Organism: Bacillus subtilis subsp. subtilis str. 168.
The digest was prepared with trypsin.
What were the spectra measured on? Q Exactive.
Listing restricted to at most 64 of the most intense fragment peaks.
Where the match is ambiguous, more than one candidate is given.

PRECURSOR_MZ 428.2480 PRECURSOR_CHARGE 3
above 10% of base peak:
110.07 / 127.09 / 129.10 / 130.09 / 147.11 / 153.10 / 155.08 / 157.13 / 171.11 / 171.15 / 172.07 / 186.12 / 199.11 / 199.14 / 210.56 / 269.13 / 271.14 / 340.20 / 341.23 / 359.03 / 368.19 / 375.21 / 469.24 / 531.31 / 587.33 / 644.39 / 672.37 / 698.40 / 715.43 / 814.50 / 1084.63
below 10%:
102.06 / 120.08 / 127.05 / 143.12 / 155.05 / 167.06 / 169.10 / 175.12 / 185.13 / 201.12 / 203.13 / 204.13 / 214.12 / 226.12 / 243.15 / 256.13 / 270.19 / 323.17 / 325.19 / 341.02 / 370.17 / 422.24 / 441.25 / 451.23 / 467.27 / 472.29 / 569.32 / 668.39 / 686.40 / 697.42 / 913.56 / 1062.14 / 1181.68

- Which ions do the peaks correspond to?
  129.10 y1-H2O
130.09 y1-NH3
147.11 y1
171.11 a2
199.11 b2
256.13 b3
269.13 internal PGN
271.14 internal GNV
341.23 internal ALR
368.19 internal PGNV
370.17 b4
375.21 y3
441.25 a5
451.23 b5-H2O
469.24 b5
531.31 y4
644.39 y5
698.40 y6-NH3
715.43 y6
814.50 y7
913.56 y8
1084.63 y10
1181.68 y11

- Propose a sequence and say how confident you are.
  TPGNVVALRPMK, almost certain, 99%

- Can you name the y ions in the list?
  y1, y3, y4, y5, y6, y7, y8, y10 and y11.